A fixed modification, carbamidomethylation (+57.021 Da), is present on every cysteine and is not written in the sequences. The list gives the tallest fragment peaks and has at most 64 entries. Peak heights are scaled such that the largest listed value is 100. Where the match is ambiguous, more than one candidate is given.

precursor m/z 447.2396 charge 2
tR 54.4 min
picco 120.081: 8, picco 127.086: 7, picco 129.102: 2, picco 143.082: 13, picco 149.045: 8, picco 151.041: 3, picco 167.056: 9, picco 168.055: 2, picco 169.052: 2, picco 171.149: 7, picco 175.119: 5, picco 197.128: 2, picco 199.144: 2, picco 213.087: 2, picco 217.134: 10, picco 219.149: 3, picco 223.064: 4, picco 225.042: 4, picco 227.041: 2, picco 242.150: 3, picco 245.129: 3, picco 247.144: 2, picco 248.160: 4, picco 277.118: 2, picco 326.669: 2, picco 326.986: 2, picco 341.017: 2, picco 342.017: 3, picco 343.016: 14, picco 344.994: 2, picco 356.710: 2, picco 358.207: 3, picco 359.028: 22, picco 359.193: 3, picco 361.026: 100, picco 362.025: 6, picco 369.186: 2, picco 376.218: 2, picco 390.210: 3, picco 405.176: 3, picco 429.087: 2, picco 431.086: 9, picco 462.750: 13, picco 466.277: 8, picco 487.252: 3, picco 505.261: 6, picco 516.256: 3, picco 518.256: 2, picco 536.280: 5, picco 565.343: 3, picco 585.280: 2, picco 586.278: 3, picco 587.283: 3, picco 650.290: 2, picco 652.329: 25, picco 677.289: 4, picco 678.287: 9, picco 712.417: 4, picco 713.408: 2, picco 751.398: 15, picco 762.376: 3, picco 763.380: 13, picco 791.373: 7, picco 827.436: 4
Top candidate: (carb)-VVFEQTK [very likely, 90%]
Mods: carbamylation on the N-terminus
Molecular formula: C40H64N10O13
Calculated mass: 892.4654 Da
Intensity explained: 22%
Cleavages seen: 5 of 6
Protein: Triosephosphate isomerase (Tpi1, P17751)
Residues: 143-149
Taxon: Mus musculus
Measured neutral mass: 892.465 Da
Ions assigned:
652.329,y5+
751.398,y6+
143.082,b1+
120.081,F immonium
505.261,y4+
248.160,y2+
242.150,b2+
405.176,internal FEQ
358.207,y3-H2O+
359.193,y3-NH3+
487.252,y4-H2O+
376.218,y3+
129.102,y1-H2O+
326.669,y5++
518.256,b4+

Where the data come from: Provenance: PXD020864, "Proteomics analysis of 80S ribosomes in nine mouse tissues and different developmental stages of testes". Taxonomy: Mus musculus. Sample details: material: brain; time: adult; extract: 80S ribosome (monosome) proteins. Peptides were produced with trypsin as the protease. MS/MS on Orbitrap Fusion Lumos, fragmentation by HCD.